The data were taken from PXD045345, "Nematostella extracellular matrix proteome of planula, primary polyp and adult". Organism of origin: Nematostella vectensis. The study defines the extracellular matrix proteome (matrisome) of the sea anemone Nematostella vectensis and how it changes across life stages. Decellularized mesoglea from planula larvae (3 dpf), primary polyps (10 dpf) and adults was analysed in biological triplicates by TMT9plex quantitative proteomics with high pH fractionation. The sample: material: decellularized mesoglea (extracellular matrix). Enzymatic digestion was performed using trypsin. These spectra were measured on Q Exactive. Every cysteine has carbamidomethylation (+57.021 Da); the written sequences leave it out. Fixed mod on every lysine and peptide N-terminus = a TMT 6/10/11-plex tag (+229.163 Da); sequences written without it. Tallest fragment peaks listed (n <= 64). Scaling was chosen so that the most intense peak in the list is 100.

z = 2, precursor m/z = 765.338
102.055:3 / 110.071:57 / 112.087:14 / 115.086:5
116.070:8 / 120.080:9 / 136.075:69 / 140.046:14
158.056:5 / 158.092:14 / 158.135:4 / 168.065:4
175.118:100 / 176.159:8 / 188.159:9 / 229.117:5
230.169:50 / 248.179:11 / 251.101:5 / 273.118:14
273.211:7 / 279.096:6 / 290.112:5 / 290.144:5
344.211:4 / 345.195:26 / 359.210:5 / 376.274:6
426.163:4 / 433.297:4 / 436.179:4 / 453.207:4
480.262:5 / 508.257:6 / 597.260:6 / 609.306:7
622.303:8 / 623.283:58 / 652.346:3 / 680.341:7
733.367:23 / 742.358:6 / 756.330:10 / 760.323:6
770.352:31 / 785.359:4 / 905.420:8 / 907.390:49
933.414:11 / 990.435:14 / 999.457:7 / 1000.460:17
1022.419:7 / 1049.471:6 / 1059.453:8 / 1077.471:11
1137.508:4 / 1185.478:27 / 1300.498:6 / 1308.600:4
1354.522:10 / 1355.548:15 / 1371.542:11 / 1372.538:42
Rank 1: DYDFYGSYDR (0.99)
Modifications: only the fixed ones; Bonds covered: 9 of 9; Source protein: Sarcosine dehydrogenase, mitochondrial (NEMVEDRAFT_v1g174872, A7SVT6); Residues: 516-525; Organism: Nematostella vectensis; Measured neutral mass: 1528.661 Da; Stretches of unproven order: none
Ion assignments:
ion	m/z
immonium R-NH3	112.087
immonium F	120.080
immonium Y	136.075
y1-NH3	158.092
y1	175.118
cleaved tag	230.169
int. SY	251.101
y2-NH3	273.118
int. YD	279.096
y2	290.144
b1	345.195
int. YDF	426.163
y3-NH3	436.179
y3	453.207
a2	480.262
b2	508.257
y5	597.260
b3	623.283
a4	742.358
precursor-H2O^2	756.330
y6	760.323
b4	770.352
a5	905.420
y7	907.390
b5	933.414
b6	990.435
y8	1022.419
a7	1049.471
b7-H2O	1059.453
b7	1077.471
y9	1185.478
b9	1355.548